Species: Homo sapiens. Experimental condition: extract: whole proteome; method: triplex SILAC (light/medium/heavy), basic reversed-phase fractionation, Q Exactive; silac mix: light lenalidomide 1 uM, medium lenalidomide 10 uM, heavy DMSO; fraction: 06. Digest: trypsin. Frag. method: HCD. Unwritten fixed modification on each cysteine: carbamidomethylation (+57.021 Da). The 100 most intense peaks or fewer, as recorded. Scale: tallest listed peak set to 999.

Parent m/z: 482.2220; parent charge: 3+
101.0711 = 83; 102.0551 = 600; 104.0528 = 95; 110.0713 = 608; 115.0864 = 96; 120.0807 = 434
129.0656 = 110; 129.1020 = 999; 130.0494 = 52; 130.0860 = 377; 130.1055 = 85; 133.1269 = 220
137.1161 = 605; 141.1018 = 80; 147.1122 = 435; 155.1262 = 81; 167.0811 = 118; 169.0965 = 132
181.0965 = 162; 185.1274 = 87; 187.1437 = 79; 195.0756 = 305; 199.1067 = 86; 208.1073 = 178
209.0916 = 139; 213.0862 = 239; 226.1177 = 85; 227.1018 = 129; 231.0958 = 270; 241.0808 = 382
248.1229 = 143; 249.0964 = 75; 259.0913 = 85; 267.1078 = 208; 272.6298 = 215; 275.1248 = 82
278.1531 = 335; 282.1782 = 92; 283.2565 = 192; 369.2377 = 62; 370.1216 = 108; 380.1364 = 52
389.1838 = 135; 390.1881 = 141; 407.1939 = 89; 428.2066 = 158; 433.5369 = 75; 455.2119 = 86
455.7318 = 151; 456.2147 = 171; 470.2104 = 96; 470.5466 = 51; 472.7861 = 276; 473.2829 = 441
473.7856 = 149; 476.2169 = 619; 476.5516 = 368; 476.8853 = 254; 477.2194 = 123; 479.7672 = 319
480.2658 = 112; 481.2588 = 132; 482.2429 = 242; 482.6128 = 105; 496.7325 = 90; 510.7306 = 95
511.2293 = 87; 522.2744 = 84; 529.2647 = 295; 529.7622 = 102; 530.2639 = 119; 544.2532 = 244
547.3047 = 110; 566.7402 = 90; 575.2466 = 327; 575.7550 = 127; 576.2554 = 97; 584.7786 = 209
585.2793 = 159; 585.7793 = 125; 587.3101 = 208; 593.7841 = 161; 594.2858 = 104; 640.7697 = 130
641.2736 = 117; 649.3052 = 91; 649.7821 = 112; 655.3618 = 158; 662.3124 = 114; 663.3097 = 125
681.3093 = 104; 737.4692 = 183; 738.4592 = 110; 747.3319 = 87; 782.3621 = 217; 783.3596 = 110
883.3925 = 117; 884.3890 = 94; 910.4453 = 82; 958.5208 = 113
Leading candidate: EEEFKTHHEMK
Probability correct: 0.99
Mods: none
Elemental formula: C62H93N17O21S
Precursor mass error: -0.8 ppm
Cleavages seen: 9 of 10
Taxon: Homo sapiens
Measured neutral mass: 1443.644 Da
Fragment assignments:
m/z 102.0551: a1
m/z 104.0528: immonium M
m/z 110.0713: immonium H
m/z 120.0807: immonium F
m/z 129.1020: y1-H2O
m/z 130.0860: y1-NH3
m/z 130.1055: y1-H2O 13C
m/z 147.1122: y1
m/z 231.0958: a2
m/z 241.0808: b2-H2O
m/z 249.0964: int(HE-H2O)
m/z 259.0913: b2
m/z 267.1078: int(HE)
m/z 272.6298: y4++
m/z 275.1248: int(HH)
m/z 278.1531: y2
m/z 370.1216: b3-H2O
m/z 389.1838: y3-H2O
m/z 407.1939: y3
m/z 455.7318: y7++
m/z 476.2169: precursor-H2O+++
m/z 476.5516: precursor-H2O+++ 13C
m/z 476.8853: precursor-H2O+++ 13C2
m/z 477.2194: precursor-H2O+++ 13C3
m/z 510.7306: b8-H2O++
m/z 511.2293: b8-H2O++ 13C
m/z 529.2647: y8++
m/z 529.7622: y8++ 13C
m/z 530.2639: y8++ 13C2
m/z 544.2532: y4
m/z 575.2466: b9-H2O++
m/z 584.7786: y9-H2O++
m/z 585.2793: y9-H2O++ 13C
m/z 585.7793: y9-H2O++ 13C2
m/z 593.7841: y9++
m/z 594.2858: y9++ 13C
m/z 640.7697: b10-H2O++
m/z 641.2736: b10-H2O++ 13C
m/z 649.3052: y10-H2O++
m/z 649.7821: b10++
m/z 681.3093: y5
m/z 782.3621: y6
m/z 783.3596: y6 13C
m/z 883.3925: b7-H2O
m/z 884.3890: b7-H2O 13C
m/z 910.4453: y7